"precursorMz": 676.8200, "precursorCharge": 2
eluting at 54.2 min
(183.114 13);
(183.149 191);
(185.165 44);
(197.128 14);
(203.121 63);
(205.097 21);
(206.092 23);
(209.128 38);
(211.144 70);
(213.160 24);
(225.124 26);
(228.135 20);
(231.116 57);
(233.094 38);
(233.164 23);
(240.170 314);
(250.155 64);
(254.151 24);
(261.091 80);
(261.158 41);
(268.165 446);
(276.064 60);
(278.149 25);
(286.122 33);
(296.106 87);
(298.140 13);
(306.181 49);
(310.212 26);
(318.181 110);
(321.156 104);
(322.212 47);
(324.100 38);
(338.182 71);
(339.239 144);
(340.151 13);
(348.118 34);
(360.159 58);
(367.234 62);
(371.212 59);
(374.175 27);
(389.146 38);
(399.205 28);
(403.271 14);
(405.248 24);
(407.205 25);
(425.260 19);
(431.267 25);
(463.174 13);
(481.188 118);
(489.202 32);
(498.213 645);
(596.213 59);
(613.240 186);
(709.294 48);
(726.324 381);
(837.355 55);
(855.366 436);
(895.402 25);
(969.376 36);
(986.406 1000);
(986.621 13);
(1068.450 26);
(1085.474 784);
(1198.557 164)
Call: GPIVMELDC(cam)YR (confident, 99%)
Elemental formula: C58H93N15O18S2
Error: -0.7 ppm
Share of listed intensity explained: 88%
Backbone bonds with an ion: 8 of 10
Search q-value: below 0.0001
From protein: pyruvate dehydrogenase (acetyl-transferring) (LMXM_18_1380, E9ARS2)
Species: Leishmania mexicana
Neutral mass: 1351.625 Da
Stretches of unproven order: G1-P2, Y10-R11
What each peak is: 986.41 (y7); 1085.47 (y8); 498.21 (y3); 268.17 (b3); 855.37 (y6); 726.32 (y5); 240.17 (a3); 183.15 (int(PI-28)); 613.24 (y4); 1198.56 (y9); 339.24 (a4); 481.19 (y3-17); 321.16 (y2-17); 296.11 (int(C(cam)Y-28)); 261.09 (int(ME)); 338.18 (y2); 211.14 (int(PI)); 250.16 (b3-18); 203.12 (int(VM-28)); 367.23 (b4); 276.06 (int(DC(cam))); 596.21 (y4-17); 360.16 (int(VME)); 231.12 (int(VM)); 837.36 (y6-18); 709.29 (y5-17); 185.17 (int(IV-28)); 324.10 (int(C(cam)Y)); 389.15 (int(LDC(cam))); 233.09 (int(ME-28)); 969.38 (y7-17); 489.20 (int(MELD)); 374.18 (int(MEL)); 1068.45 (y8-17); 310.21 (int(PIV)); 213.16 (int(IV))

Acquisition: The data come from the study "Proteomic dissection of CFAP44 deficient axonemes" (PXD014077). The specimen is from Leishmania mexicana MHOM/GT/2001/U1103. The study asks how loss of the axonemal protein CFAP44 changes the protein composition of the Leishmania mexicana flagellar axoneme. Flagellar skeletons were purified from CFAP44 knockout promastigotes and the parental Cas9 T7 line and compared by label-free quantitative proteomics. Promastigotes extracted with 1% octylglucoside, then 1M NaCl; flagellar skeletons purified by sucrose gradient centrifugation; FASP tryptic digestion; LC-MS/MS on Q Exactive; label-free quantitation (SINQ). Sample conditions: strain: MHOM/GT/2001/U1103 Cas9 T7; material: flagellar skeletons (axonemes) of promastigotes; genotype: parental (Cas9 T7); extract: detergent- and salt-insoluble flagellar skeleton fraction. Digested with trypsin. Instrument used: Q Exactive. Fragmentation used: HCD.